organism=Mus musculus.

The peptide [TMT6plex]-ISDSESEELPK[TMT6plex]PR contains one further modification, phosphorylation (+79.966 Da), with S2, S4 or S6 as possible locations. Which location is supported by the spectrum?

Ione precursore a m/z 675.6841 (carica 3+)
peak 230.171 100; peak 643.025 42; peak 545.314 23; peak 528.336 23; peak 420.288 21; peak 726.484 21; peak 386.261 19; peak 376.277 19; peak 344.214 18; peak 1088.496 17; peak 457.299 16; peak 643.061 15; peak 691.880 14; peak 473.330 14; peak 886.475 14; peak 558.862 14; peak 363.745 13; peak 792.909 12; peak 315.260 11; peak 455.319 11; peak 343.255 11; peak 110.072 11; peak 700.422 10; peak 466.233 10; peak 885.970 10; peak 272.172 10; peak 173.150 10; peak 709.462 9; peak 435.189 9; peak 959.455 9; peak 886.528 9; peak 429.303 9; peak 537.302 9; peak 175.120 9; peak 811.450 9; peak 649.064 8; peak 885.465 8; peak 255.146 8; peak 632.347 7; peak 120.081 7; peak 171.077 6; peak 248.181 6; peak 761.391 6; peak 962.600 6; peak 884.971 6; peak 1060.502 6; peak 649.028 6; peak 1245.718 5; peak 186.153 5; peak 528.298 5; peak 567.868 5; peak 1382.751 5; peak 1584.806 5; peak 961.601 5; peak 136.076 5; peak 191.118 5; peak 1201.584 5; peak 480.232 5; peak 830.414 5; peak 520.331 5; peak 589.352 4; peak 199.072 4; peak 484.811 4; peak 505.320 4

Answer: S6 ([TMT6plex]-ISDSES[Phospho]EELPK[TMT6plex]PR). Localization to S6 is in line with b(4) at 632.347 and b(5) at 761.391; localization to S4 is not. The modification must be on S6, not on S2, to fit b(3) at 545.314, b(4) at 632.347 and b(5) at 761.391.

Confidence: 98%
Explained peaks: 230.171 = whole tag; 643.025 = precursor-H3PO4(3+); 545.314 = b(3); 420.288 = y(5)(2+); 726.484 = y(4); 1088.496 = b(8)-H3PO4; 691.880 = y(10)-H3PO4(2+); 363.745 = y(4)(2+); 792.909 = y(12)-H3PO4(2+); 315.260 = a(1); 343.255 = b(1); 272.172 = y(2); 709.462 = y(4)-NH3; 959.455 = b(7)-H3PO4; 175.120 = y(1); 255.146 = y(2)-NH3; 632.347 = b(4); 761.391 = b(5); 1382.751 = y(10)-H3PO4; 1584.806 = y(12)-H3PO4; 1201.584 = b(9)-H3PO4; 830.414 = b(6)-H3PO4; 484.811 = y(6)(2+)